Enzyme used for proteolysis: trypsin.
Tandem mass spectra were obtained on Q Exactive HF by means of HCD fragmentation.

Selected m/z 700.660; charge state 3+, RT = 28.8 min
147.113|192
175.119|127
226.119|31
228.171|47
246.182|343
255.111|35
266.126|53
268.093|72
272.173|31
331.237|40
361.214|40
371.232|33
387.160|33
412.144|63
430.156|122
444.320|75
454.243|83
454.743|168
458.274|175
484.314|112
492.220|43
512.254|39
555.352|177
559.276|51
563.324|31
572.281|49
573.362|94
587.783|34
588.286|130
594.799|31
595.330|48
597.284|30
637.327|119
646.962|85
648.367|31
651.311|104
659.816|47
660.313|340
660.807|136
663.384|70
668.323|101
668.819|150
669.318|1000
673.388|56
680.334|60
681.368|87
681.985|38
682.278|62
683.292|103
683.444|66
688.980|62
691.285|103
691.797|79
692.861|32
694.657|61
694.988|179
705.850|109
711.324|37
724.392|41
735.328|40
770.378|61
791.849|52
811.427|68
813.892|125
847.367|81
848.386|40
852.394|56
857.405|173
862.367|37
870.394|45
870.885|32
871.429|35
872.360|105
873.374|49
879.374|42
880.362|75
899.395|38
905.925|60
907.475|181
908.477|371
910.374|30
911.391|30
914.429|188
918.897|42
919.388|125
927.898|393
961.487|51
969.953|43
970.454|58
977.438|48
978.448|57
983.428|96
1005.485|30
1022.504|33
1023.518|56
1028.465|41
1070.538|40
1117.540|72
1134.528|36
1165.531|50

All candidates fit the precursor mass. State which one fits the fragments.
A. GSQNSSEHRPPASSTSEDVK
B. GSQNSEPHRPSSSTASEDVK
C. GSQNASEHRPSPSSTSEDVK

It's A: GSQNSSEHRPPASSTSEDVK. Tally of matched b and y ions: 19 for A, 11 for B and 11 for C.

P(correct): 0.99
Peak assignments:
y1 147.113
y2-H2O 228.171
y2 246.182
b3-H2O 255.111
y3 361.214
b4 387.160
b9++ 492.220
y11++ 559.276
y12++ 637.327
y6-H2O 660.313
precursor-H2O+++ 694.657
precursor-NH3+++ 694.988
y13++ 705.850
y14++ 770.378
y15++ 813.892
y8 852.394
y16++ 857.405
b17++ 870.394
y17-NH3++ 905.925
y17++ 914.429
b18-H2O++ 918.897
b18-NH3++ 919.388
b18++ 927.898
y18-NH3++ 969.953
y18-NH3++ isotope 970.454
b19++ 977.438
y18++ 978.448
b9 983.428
y11 1117.540